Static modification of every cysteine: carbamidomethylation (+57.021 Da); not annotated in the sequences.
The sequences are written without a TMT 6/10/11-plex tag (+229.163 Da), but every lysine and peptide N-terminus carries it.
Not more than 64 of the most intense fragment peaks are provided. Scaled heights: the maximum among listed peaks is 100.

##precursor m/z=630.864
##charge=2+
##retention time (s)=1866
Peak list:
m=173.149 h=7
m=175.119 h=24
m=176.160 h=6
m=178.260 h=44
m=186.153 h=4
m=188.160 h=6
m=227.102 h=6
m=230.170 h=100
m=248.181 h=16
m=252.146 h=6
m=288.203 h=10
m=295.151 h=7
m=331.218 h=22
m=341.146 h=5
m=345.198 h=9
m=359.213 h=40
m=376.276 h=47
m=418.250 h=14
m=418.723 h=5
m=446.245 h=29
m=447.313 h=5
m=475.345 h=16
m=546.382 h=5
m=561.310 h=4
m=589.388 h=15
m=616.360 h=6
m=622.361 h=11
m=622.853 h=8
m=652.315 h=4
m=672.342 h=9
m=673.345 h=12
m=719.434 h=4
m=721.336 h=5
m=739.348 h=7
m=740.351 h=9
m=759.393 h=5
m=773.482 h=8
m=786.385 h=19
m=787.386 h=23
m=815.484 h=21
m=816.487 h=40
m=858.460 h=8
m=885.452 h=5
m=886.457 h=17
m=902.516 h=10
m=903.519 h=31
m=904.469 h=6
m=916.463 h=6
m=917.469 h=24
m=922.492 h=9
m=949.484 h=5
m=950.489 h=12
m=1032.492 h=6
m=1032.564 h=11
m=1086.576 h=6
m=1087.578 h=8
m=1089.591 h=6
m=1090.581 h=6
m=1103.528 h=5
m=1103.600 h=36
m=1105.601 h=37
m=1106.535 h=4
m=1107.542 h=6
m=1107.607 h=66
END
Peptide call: ESPENVK, 0.95
Chemical formula: C49[13C]8H95N11[15N]2O18 | Intensity explained: 36% | Cleavages seen: 5 of 6 | Precursor neutral mass: 1259.713 Da
Matched peaks: 230.17 -> tag ion, 331.22 -> a1, 341.15 -> internal PEN, 359.21 -> b1, 376.28 -> y1, 418.25 -> a2, 446.25 -> b2, 475.35 -> y2, 589.39 -> y3, 672.34 -> b4, 786.39 -> b5, 815.48 -> y5, 885.45 -> b6, 902.52 -> y6

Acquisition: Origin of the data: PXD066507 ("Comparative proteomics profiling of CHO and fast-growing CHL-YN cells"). Species sampled: Cricetulus griseus. Conditions of this sample: tmt channels: CHO-K1-IgG cells, CHL-YN-IgG cells, lung tissue (triplicates); fraction: 23. Peptides were generated by digestion with trypsin. The instrument was Orbitrap Fusion Lumos, and the fragmentation method was HCD.